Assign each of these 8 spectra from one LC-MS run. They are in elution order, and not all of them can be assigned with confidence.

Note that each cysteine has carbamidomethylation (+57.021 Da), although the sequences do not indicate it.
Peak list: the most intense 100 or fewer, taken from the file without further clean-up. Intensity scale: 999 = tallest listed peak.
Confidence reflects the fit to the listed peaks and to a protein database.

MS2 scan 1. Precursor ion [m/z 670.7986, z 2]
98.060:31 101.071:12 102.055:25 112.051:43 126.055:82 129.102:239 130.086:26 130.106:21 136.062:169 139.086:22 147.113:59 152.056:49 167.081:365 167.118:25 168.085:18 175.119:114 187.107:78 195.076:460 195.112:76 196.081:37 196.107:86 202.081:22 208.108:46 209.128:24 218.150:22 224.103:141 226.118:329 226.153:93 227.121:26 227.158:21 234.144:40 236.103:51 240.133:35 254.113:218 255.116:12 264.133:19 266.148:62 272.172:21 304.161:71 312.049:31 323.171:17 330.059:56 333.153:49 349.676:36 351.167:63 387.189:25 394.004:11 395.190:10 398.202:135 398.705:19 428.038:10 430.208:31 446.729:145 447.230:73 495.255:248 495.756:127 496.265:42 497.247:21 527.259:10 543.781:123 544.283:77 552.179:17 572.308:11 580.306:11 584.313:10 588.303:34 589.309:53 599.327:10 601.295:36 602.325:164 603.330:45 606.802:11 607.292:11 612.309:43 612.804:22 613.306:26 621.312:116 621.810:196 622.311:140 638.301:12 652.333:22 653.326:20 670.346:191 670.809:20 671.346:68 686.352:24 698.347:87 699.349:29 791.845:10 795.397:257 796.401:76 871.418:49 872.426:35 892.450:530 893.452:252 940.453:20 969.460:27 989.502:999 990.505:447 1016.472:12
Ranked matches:
* SS(ph)PPPPPPAEER (0.75)
* S(ph)SPPPPPPAEER (0.25)
The peaks do not settle the modification site.
Observed mass: 1339.583 Da
Interpreted peaks for the first candidate: imm E (102.06), int. PP-28 (167.12), y1 (175.12), int. PP (195.11), b3-98 (254.11), b3-98 M+1 (255.12), int. PPA (266.15), y2 (304.16), y6^2+ (349.68), b4-98 (351.17), int. PPAE (395.19), y7^2+ (398.20), y7^2+ M+1 (398.71), y8^2+ (446.73), y8^2+ M+1 (447.23), y9^2+ (495.26), y9^2+ M+1 (495.76), y10^2+ (543.78), y10^2+ M+1 (544.28), y5 (601.30), prec-98^2+ (621.81), prec-98^2+ M+1 (622.31), y6 (698.35), y6 M+1 (699.35), y7 (795.40), y7 M+1 (796.40), y8 (892.45), y8 M+1 (893.45), y9 (989.50), y9 M+1 (990.51)

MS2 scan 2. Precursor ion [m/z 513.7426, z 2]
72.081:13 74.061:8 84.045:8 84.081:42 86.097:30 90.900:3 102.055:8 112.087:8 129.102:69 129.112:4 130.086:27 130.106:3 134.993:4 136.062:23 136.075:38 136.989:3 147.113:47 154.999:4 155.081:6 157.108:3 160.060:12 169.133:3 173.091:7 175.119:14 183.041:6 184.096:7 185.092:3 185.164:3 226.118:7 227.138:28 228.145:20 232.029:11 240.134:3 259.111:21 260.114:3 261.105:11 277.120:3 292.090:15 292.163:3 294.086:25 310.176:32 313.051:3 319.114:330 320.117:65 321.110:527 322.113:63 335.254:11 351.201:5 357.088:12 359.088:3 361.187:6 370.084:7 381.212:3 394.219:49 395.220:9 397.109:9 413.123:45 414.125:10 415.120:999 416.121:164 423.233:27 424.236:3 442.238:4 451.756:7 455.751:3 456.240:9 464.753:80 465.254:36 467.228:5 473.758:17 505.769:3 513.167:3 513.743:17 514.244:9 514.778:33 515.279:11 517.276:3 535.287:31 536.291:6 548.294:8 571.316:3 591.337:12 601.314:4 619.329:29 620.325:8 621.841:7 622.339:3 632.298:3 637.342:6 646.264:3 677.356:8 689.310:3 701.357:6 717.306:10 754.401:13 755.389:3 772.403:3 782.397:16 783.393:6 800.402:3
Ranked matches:
* RAPS(ph)PGAYK (0.90)
Modified residues: phosphorylation on S4; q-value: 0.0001; Observed mass: 1025.471 Da; Residues whose order the peaks leave open: R1-A2, P3-S4, P5-G6
Interpreted peaks: imm K-17 (84.08), imm R-17 (112.09), y1-18 (129.10), a1 (129.11), y1-17 (130.09), y1-18 M+1 (130.11), imm Y (136.08), y1 (147.11), b2 (228.15), y2-18 (292.16), y2 (310.18), y3 (381.21), b4-98 (394.22), b4-98 M+1 (395.22), prec-98^2+ (464.75), prec-98^2+ M+1 (465.25), prec^2+ (513.74), prec^2+ M+1 (514.24), y5 (535.29), y5 M+1 (536.29), b6-98 (548.29), b7-98 (619.33), b6 (646.26), a7 (689.31), y7-98 (701.36), b7 (717.31), y8-98 (772.40), b8-98 (782.40), b8-98 M+1 (783.39)

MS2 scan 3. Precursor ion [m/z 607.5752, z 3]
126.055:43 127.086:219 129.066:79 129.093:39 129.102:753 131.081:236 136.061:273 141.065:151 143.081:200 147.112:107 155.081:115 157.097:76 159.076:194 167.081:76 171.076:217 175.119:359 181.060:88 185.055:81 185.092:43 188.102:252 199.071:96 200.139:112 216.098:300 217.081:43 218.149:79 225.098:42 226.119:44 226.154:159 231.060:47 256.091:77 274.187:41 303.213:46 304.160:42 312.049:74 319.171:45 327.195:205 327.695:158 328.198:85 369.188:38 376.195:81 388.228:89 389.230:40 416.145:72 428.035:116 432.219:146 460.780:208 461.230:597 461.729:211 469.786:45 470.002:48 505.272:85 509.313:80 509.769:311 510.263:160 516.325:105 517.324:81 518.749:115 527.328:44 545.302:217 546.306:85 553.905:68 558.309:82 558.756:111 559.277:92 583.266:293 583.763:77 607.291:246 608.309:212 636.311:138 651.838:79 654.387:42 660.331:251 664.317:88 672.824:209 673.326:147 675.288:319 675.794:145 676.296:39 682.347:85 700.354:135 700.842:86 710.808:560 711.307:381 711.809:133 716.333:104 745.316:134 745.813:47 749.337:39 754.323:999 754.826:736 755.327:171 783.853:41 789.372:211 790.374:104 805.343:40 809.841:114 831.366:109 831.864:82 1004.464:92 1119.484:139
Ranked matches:
* NTSAS(ph)DEDERMSVGSR (0.99)
Modified residues: phosphorylation on S5; Observed mass: 1819.704 Da; Residues whose order the peaks leave open: N1-T2, S3-D6, E9-R10, S12-V13, G14-S15
Interpreted peaks: y1 (175.12), a2 (188.10), b2-17 (199.07), b2 (216.10), y3 (319.17), y8^2+ (461.23), y8^2+ M+1 (461.73), y5 (505.27), y9^2+ (518.75), y10^2+ (583.27), y10^2+ M+1 (583.76), y6 (636.31), y12-98^2+ (675.29), y12-98^2+ M+1 (675.79), y12-98^2+ M+2 (676.30), y13-98^2+ (710.81), y13-98^2+ M+1 (711.31), y13-98^2+ M+2 (711.81), y14-98^2+ (754.32), y14-98^2+ M+1 (754.83), y14-98^2+ M+2 (755.33)
Likely interfering peptide: GTDDSPKDSQEDLQER, 3+, precursor 607.27. Ions: b2 (159.08), y2 (304.16), y3 (432.22), y4 (545.30), y5 (660.33), y6 (789.37), y8 (1004.46), y9 (1119.48)

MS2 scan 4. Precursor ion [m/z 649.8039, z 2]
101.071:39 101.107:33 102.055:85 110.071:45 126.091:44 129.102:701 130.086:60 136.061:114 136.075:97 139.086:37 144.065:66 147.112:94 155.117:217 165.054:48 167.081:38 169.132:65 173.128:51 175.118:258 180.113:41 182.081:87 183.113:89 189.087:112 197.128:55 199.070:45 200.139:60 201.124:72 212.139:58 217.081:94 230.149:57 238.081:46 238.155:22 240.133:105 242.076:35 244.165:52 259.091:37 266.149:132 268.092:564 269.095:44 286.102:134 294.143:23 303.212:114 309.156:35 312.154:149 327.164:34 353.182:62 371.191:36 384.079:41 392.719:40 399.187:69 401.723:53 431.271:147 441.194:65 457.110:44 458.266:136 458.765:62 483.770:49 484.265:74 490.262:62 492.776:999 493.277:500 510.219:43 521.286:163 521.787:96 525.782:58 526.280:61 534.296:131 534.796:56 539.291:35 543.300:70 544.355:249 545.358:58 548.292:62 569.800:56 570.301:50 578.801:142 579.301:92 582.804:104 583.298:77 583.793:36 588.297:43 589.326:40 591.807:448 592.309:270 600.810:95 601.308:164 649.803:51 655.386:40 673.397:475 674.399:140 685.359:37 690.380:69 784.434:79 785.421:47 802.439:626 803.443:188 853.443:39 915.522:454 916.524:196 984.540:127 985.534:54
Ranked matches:
* DTS(ph)LEELQKR (0.99)
Modified residues: phosphorylation on S3; Observed mass: 1297.593 Da; Residues whose order the peaks leave open: D1-T2
Interpreted peaks: imm Q (101.07), imm K (101.11), imm E (102.06), y1 (175.12), a2 (189.09), b2-18 (199.07), b2 (217.08), int. EE (259.09), b3-98 (286.10), y2 (303.21), int. ELQ-18 (353.18), int. ELQ (371.19), b3 (384.08), y6-18^2+ (392.72), b4-98 (399.19), y6^2+ (401.72), y3 (431.27), y7^2+ (458.27), y7^2+ M+1 (458.77), y8-98^2+ (492.78), y8-98^2+ M+1 (493.28), y9-98^2+ (543.30), y4 (544.36), y4 M+1 (545.36), prec-98^2+ (600.81), prec^2+ (649.80), y5-18 (655.39), y5 (673.40), y5 M+1 (674.40), y6-18 (784.43), y6-17 (785.42), y6 (802.44), y6 M+1 (803.44), y7 (915.52), y7 M+1 (916.52), y8-98 (984.54)

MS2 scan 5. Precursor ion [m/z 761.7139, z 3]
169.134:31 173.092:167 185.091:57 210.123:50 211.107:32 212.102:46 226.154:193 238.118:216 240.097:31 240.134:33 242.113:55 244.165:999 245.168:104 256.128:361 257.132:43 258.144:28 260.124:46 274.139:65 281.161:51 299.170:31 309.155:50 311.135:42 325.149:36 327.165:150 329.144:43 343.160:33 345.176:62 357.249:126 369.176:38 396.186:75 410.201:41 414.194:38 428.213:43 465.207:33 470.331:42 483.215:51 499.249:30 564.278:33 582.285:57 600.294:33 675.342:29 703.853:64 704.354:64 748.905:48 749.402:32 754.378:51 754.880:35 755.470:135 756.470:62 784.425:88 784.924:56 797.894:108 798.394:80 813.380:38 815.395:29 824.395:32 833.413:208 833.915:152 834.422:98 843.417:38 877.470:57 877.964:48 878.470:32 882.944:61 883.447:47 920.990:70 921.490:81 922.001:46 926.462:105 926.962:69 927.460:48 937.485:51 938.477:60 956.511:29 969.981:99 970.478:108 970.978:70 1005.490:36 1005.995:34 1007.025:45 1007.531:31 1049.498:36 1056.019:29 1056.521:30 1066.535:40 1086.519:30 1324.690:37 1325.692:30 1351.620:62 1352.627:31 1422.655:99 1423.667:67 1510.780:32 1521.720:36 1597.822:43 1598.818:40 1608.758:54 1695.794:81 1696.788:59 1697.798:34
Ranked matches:
* ATTASSVASTGPSSRS(ph)PSTLLPK (0.70)
* ATTASSVASTGPSS(ph)RSPSTLLPK (0.20)
* ATTASSVASTGPS(ph)SRSPSTLLPK (0.05)
The peaks do not settle the modification site.
Observed mass: 2282.120 Da
Interpreted peaks for the first candidate: b2 (173.09), int. PS (185.09), y2-18 (226.15), int. SVA-18 (240.13), int. GPS (242.11), y2 (244.17), y2 M+1 (245.17), b3-18 (256.13), b3-18 M+1 (257.13), int. SVA (258.14), int. TAS (260.12), b3 (274.14), b4-18 (327.17), int. GPSS (329.14), int. STGP (343.16), b4 (345.18), y3 (357.25), b5-18 (414.19), y4 (470.33), b7-18 (600.29), y12^2+ (675.34), y13^2+ (703.85), y13^2+ M+1 (704.35), y15-98^2+ (748.91), y15-98^2+ M+1 (749.40), y14^2+ (754.38), y14^2+ M+1 (754.88), y7 (755.47), y7 M+1 (756.47), y16-98^2+ (784.43), y16-98^2+ M+1 (784.92), y15^2+ (797.89), y15^2+ M+1 (798.39), y16^2+ (833.41), y16^2+ M+1 (833.92), y16^2+ M+2 (834.42), y18-98^2+ (877.47), y17^2+ (882.94), y17^2+ M+1 (883.45), y19-98^2+ (920.99), y19-98^2+ M+1 (921.49), y18^2+ (926.46), y18^2+ M+1 (926.96), y18^2+ M+2 (927.46), y20-98^2+ (956.51), y19^2+ (969.98), y19^2+ M+1 (970.48), y19^2+ M+2 (970.98), y20^2+ (1005.49), y20^2+ M+1 (1006.00), y21-98^2+ (1007.03), y21-98^2+ M+1 (1007.53), y21^2+ (1056.02), y21^2+ M+1 (1056.52)

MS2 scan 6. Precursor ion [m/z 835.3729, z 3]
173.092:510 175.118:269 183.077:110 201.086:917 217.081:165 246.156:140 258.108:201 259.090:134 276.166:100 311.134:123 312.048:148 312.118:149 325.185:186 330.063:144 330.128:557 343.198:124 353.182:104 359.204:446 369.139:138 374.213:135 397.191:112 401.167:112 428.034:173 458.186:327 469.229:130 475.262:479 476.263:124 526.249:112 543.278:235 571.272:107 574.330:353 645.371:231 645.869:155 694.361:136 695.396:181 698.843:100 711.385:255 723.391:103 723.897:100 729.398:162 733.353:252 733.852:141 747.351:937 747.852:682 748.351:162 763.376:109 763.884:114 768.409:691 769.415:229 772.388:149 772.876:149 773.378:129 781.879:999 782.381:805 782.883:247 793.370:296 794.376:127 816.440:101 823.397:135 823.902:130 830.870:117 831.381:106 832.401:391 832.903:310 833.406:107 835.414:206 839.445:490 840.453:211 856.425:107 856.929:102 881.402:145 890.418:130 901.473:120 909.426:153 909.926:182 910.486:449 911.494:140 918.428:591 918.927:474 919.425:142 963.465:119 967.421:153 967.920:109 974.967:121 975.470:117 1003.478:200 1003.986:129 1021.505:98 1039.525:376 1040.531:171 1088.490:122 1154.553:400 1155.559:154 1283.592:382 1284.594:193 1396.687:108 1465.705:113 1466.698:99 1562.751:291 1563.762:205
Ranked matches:
* AEEAGIGDTPS(ph)LEDEAAGHVTQAR (0.99)
Modified residues: phosphorylation on S11; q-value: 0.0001; Protein match: Microtubule-associated protein tau (MAPT, P57786); Species: Macaca mulatta; Observed mass: 2503.097 Da; Residues whose order the peaks leave open: A1-E2, G7-D8, P10-S11
Interpreted peaks: a2 (173.09), y1 (175.12), b2-18 (183.08), b2 (201.09), int. DT (217.08), y2 (246.16), int. EAG (258.11), int. EE (259.09), b3-18 (312.12), b3 (330.13), y3 (374.21), b4 (401.17), b5 (458.19), y4 (475.26), y4 M+1 (476.26), a6 (543.28), b6 (571.27), y5 (574.33), y6-17 (694.36), y13^2+ (698.84), y6 (711.39), y14-98^2+ (733.35), y14-98^2+ M+1 (733.85), y7 (768.41), y7 M+1 (769.42), y15-98^2+ (781.88), y15-98^2+ M+1 (782.38), y15-98^2+ M+2 (782.88), y15^2+ (830.87), y16-98^2+ (832.40), y16-98^2+ M+1 (832.90), y16-98^2+ M+2 (833.41), y8 (839.45), y8 M+1 (840.45), y16^2+ (881.40), y9 (910.49), y9 M+1 (911.49), y18-98^2+ (918.43), y18-98^2+ M+1 (918.93), y18-98^2+ M+2 (919.43), y18^2+ (967.42), y18^2+ M+1 (967.92), y19-98^2+ (974.97), y19-98^2+ M+1 (975.47), y20-98^2+ (1003.48), y20-98^2+ M+1 (1003.99), y10-18 (1021.51), y10 (1039.53), y10 M+1 (1040.53), y11 (1154.55), y11 M+1 (1155.56), y12 (1283.59), y12 M+1 (1284.59), y13 (1396.69), y14-98 (1465.71), y14-98 M+1 (1466.70), y15-98 (1562.75), y15-98 M+1 (1563.76)

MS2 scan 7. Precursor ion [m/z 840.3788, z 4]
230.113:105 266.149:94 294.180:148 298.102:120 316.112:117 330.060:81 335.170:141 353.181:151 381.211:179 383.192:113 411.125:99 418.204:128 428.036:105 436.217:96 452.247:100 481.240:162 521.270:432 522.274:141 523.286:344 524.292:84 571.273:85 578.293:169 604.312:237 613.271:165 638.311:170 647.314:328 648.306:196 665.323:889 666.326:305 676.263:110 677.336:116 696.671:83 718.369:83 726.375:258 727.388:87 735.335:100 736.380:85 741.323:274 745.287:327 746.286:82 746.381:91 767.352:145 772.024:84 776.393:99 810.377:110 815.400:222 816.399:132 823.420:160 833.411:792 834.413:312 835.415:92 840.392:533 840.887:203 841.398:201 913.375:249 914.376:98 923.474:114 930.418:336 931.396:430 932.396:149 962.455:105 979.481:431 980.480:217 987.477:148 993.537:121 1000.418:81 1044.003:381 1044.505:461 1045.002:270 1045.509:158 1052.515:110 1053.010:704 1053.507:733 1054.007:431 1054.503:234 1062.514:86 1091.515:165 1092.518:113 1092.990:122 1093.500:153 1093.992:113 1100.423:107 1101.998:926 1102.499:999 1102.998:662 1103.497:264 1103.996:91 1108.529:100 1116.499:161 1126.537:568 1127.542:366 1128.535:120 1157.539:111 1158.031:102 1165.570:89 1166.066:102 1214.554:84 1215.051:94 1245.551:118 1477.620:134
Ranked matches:
* TQT(ph)PPASPAPQPTEERLPSS(ph)PVYEDAASFK (0.80)
* TQT(ph)PPASPAPQPTEERLPS(ph)SPVYEDAASFK (0.15)
The peaks do not settle the modification site.
Protein match: Src substrate cortactin (CTTN, A0A1D5RDP4); Species: Macaca mulatta; Observed mass: 3357.486 Da
Interpreted peaks for the first candidate: b2 (230.11), int. PPA (266.15), y2 (294.18), int. EDA-18 (298.10), int. EDA (316.11), int. PPAS (353.18), y3 (381.21), b3 (411.13), y4 (452.25), int. PPASPA (521.27), int. PPASPA M+1 (522.27), y5 (523.29), y5 M+1 (524.29), b6-98 (578.29), y6 (638.31), b7-98 (665.32), b7-98 M+1 (666.33), b6 (676.26), int. PTEERL (726.38), b7-18 (745.29), b7-18 M+1 (746.29), y7 (767.35), b9-98 (833.41), b9-98 M+1 (834.41), b9-98 M+2 (835.42), b9-18 (913.38), b9-18 M+1 (914.38), y8 (930.42), b9 (931.40), b9 M+1 (932.40), y19-98^2+ (1053.01), y19-98^2+ M+1 (1053.51), y19-98^2+ M+2 (1054.01), y19-98^2+ M+3 (1054.50), y19-18^2+ (1092.99), y19-18^2+ M+1 (1093.50), y19-18^2+ M+2 (1093.99), y19^2+ (1102.00), y19^2+ M+1 (1102.50), y19^2+ M+2 (1103.00), y19^2+ M+3 (1103.50), y10-18 (1108.53), y10 (1126.54), y10 M+1 (1127.54), y10 M+2 (1128.54), y21-98^2+ (1165.57), y21-98^2+ M+1 (1166.07), y21^2+ (1214.55), y21^2+ M+1 (1215.05), y13 (1477.62)

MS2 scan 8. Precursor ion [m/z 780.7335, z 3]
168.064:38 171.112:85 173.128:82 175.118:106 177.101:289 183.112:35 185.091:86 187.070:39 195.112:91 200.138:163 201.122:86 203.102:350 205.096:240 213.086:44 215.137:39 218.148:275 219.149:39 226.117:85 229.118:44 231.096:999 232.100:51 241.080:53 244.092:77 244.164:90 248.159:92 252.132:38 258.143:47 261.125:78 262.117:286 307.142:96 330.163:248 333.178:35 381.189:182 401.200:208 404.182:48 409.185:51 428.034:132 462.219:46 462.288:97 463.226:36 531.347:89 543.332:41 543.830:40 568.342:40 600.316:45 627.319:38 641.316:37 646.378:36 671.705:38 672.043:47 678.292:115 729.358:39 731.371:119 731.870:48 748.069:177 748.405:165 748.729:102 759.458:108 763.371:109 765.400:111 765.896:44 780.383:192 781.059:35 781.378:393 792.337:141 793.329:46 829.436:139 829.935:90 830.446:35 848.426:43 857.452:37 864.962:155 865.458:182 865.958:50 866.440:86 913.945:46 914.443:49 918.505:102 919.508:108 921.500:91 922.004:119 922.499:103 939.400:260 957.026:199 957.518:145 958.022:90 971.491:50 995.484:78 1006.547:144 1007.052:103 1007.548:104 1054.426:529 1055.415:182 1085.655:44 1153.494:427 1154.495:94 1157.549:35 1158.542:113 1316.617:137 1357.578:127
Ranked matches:
* TEVALAKDMES(ph)PTKLDVTLAK (0.99)
Modified residues: phosphorylation on S11; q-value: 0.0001; Observed mass: 2339.179 Da; Residues whose order the peaks leave open: T1-E2, A6-S11, P12-K14, V17-L19, A20-K21
Interpreted peaks: y2-18 (200.14), y2-17 (201.12), a2 (203.10), b2-18 (213.09), y2 (218.15), y2 M+1 (219.15), b2 (231.10), b2 M+1 (232.10), b3 (330.16), b4 (401.20), y5 (531.35), y10^2+ (543.33), y10^2+ M+1 (543.83), y6 (646.38), prec-98^3+ (748.07), prec-98^3+ M+1 (748.41), y7 (759.46), y14-98^2+ (765.40), y14-98^2+ M+1 (765.90), y15-98^2+ (829.44), y15-98^2+ M+1 (829.94), y16-98^2+ (864.96), y16-98^2+ M+1 (865.46), y16-98^2+ M+2 (865.96), y16^2+ (913.95), y16^2+ M+1 (914.44), y17-98^2+ (921.50), y17-98^2+ M+1 (922.00), y17-98^2+ M+2 (922.50), y18-98^2+ (957.03), y19-98^2+ (1006.55), y19-98^2+ M+1 (1007.05), y19-98^2+ M+2 (1007.55), y10 (1085.66), b11-98 (1157.55)

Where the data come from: Species in the dataset: Macaca mulatta and Rattus norvegicus. Experimental condition: material: dorsolateral prefrontal cortex; time: 28.6 years of age; age group: aged; extract: heat-stable fraction, TiO2 phosphopeptide enrichment. Cleavage enzyme: trypsin. The peptides were measured on Q Exactive.